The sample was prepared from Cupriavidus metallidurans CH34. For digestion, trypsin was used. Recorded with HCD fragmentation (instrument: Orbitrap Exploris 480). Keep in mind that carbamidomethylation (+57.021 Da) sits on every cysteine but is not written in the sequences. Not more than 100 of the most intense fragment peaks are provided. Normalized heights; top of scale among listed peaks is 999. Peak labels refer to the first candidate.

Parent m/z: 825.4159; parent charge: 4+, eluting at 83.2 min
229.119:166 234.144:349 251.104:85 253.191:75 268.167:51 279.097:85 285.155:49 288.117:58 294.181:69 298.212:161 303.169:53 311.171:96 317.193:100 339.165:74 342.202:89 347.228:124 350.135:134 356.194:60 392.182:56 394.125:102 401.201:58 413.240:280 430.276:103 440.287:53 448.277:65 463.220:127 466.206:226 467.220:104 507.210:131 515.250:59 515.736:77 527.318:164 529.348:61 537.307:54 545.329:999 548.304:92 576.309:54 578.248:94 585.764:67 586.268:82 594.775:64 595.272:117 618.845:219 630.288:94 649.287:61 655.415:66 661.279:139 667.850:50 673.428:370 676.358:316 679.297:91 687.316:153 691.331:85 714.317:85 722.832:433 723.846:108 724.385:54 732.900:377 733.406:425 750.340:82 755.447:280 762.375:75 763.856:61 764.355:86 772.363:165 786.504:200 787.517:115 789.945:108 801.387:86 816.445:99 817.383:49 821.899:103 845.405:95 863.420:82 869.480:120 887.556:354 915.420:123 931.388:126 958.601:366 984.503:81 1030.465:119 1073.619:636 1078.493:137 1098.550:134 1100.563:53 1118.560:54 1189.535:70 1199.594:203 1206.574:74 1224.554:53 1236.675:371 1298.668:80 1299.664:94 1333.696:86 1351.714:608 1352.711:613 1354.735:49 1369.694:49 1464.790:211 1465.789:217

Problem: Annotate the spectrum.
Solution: 317.193 -> y3; 430.276 -> y4; 529.348 -> y5; 755.447 -> y7; 869.480 -> y8; 984.503 -> y9; 1098.550 -> y10; 1199.594 -> y11; 1298.668 -> y12; 1369.694 -> y13; 931.388 -> b9; 466.206 -> b9++; 1030.465 -> b10; 515.736 -> b10++; 594.775 -> b12++; 630.288 -> b13++; 687.316 -> b14++; 722.832 -> b15++; 772.363 -> b16++; 515.250 -> b16+++; 821.899 -> b17++; 1351.714 -> y13-H2O; 676.358 -> y13-H2O++; 585.764 -> b12-H2O++; 586.268 -> b12-NH3++; 714.317 -> b15-NH3++; 763.856 -> b16-NH3++; 1206.574 -> b25-H2O++; 285.155 -> int(NAV); 342.202 -> int(EVL); 356.194 -> int(ANAV); 764.355 -> b16-NH3++ isotope; 1299.664 -> y12 isotope; 1352.711 -> y13-H2O isotope

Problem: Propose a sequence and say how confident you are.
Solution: VAHGHDAENVTGANAVVVSTAVTNDNPEVLAAR
ID confidence: 0.99
Probable co-eluting peptide: ALIDYDATLKPTLSK (2+, m/z 824.96): 234.144 -> y2; 298.212 -> b3; 347.228 -> y3; 413.240 -> b4; 448.277 -> y4; 545.329 -> y5; 691.331 -> b6; 786.504 -> y7; 887.556 -> y8; 1073.619 -> y10; 1236.675 -> y11; 1464.790 -> y13